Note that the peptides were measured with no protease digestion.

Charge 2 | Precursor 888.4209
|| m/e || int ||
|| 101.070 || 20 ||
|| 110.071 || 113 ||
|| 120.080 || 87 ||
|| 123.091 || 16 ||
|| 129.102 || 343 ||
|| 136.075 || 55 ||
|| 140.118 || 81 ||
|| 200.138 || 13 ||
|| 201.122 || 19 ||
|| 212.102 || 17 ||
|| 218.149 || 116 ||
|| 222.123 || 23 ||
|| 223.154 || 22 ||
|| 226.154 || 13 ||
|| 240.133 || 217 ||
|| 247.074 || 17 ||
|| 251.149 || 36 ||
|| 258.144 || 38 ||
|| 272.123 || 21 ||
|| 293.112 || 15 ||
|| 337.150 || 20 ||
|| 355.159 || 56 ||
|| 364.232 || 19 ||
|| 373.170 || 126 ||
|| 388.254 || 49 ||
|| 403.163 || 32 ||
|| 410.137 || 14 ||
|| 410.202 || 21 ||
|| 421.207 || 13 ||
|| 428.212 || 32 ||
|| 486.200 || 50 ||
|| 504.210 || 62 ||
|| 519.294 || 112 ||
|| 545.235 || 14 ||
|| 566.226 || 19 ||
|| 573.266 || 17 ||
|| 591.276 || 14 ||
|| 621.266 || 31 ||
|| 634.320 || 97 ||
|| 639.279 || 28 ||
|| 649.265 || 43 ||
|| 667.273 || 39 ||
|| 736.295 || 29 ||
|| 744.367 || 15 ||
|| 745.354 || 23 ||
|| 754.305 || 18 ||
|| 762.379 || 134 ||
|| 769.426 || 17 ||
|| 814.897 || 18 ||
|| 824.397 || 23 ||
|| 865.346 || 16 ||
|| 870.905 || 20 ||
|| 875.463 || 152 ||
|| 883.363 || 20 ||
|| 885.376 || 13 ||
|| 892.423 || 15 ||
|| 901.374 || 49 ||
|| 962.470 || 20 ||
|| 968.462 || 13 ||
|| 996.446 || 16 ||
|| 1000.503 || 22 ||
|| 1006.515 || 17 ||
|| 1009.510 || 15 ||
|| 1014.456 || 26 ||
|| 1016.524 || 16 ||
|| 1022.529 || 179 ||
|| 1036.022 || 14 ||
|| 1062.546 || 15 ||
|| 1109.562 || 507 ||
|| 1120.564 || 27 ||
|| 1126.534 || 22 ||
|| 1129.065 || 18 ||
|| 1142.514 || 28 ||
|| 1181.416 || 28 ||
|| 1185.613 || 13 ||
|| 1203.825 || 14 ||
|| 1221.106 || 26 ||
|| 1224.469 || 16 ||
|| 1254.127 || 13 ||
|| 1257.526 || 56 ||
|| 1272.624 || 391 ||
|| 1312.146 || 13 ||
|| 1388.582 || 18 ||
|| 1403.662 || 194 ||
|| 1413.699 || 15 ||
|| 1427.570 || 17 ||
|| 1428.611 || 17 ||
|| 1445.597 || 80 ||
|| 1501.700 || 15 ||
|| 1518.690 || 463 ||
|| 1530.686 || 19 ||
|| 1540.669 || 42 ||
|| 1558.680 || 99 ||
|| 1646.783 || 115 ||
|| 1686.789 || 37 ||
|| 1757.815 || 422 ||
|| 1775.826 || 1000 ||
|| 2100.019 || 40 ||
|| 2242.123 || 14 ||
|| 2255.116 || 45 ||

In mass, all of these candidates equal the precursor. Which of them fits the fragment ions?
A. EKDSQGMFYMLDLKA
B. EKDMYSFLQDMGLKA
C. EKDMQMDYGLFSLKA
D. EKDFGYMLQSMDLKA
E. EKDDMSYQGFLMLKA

B fits best.

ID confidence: 0.99
Assigned peaks: Q immonium (101.070), F immonium (120.080), Y immonium (136.075), y2-H2O (200.138), y2-NH3 (201.122), y2 (218.149), b2-H2O (240.133), DM internal (247.074), b2 (258.144), b3-H2O (355.159), b3 (373.170), y4 (388.254), DMY internal (410.137), b4-H2O (486.200), b4 (504.210), y5 (519.294), y6 (634.320), a5 (639.279), b5-H2O (649.265), b5 (667.273), b6-H2O (736.295), y7-H2O (744.367), y7-NH3 (745.354), b6 (754.305), y7 (762.379), y14-H2O++ (814.897), y8 (875.463), b7-H2O (883.363), b7 (901.374), b8-H2O (996.446), b8 (1014.456), y9 (1022.529), y10 (1109.562), b9 (1142.514), y11 (1272.624), b11 (1388.582), y12 (1403.662), b12 (1445.597), y13 (1518.690), a13 (1530.686), b13-H2O (1540.669), b13 (1558.680), y14 (1646.783), b14 (1686.789), prec (1775.826)